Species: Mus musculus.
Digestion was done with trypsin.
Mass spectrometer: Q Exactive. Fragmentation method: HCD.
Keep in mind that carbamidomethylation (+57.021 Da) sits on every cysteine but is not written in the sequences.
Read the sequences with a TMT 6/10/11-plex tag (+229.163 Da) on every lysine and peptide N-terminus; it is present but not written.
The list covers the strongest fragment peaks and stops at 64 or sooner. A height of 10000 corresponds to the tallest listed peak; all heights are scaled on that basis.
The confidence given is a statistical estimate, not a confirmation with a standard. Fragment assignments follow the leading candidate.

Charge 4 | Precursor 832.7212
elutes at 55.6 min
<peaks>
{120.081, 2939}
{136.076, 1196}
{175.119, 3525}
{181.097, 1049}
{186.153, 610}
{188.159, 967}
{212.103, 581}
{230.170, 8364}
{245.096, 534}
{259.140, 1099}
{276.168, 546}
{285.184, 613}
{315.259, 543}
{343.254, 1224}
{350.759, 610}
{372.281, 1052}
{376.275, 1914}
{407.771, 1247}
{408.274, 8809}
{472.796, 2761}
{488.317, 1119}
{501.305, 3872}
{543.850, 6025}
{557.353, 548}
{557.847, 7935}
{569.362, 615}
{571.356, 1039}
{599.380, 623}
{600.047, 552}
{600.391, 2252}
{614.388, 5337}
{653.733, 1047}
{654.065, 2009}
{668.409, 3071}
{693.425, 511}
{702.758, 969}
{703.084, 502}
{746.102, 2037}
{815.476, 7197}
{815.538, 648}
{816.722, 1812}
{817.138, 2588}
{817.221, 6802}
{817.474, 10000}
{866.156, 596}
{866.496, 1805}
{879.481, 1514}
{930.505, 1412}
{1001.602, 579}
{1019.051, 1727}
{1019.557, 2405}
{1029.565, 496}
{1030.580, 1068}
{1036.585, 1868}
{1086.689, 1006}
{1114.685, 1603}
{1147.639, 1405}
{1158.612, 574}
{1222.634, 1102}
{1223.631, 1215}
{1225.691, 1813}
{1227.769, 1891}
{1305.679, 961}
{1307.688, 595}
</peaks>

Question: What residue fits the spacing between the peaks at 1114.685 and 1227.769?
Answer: The two peaks differ by 113.084; this matches leucine or isoleucine (L/I), residue mass 113.084.

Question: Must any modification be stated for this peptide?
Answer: Yes, the peptide has oxidation on M18.

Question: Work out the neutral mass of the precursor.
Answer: 3326.856 Da, found by subtracting 1.00728 from the m/z and multiplying the difference by 4.

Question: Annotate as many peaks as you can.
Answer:
  120.081 immonium F
  136.076 immonium Y
  175.119 y1
  212.103 internal PN
  230.170 intact tag
  245.096 internal PM[Oxidation]
  259.140 y2-NH3
  276.168 y2
  315.259 a1
  343.254 b1
  350.759 b2 2+
  408.274 b3 2+
  472.796 b4 2+
  488.317 y4
  501.305 b5 2+
  557.847 b6 2+
  569.362 internal PNK
  571.356 y5-CH4SO
  599.380 b10 3+
  614.388 b7 2+
  653.733 b11 3+
  654.065 b11 3+ isotope
  668.409 y6-CH4SO
  702.758 b12 3+
  815.476 y7-CH4SO
  815.538 b3
  816.722 prec-CH4SO 4+
  817.138 b15 3+
  866.156 b16 3+
  866.496 b16 3+ isotope
  879.481 y7
  930.505 y8-CH4SO
  1001.602 b5
  1029.565 y9-CH4SO
  1086.689 a6
  1114.685 b6
  1158.612 y10-CH4SO
  1227.769 b7
  1305.679 y20-H2O 2+

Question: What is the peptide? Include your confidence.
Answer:
1. LKDEGLLPNKYFEVDFPM[Oxidation]IVTR (confidence 0.99)

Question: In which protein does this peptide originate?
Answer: Leucine carboxyl methyltransferase 1 (Lcmt1, A2RTH5), residues 106 to 127.